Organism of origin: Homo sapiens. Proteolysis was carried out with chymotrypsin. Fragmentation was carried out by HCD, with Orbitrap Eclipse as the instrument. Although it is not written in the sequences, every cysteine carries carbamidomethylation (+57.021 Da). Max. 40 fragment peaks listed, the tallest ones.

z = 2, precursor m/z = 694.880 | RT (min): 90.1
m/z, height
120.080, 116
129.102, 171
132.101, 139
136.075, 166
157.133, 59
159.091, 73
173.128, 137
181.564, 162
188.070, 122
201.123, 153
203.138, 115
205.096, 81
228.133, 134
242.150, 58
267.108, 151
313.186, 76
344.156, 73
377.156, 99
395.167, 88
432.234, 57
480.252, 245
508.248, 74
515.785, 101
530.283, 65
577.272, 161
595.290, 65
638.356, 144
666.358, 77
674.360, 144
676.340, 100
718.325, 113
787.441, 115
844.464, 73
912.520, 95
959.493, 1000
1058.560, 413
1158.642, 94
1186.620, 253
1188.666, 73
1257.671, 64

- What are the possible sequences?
  FQRLELGDVQAL [0.99]

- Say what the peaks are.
  120.080 imm F; 132.101 y1; 203.138 y2; 228.133 internal VQ; 313.186 y3-H2O; 432.234 b3; 480.252 b8^2; 674.360 b5; 787.441 b6; 844.464 b7; 959.493 b8; 1058.560 b9; 1186.620 b10

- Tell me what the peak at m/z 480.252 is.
  It is b8^2 at m/z 480.252: the first 8 residues (FQRLELGD), charge 2+.

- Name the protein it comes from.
  Probable arginine--tRNA ligase, mitochondrial (RARS2, Q5T160), residues 227 to 238.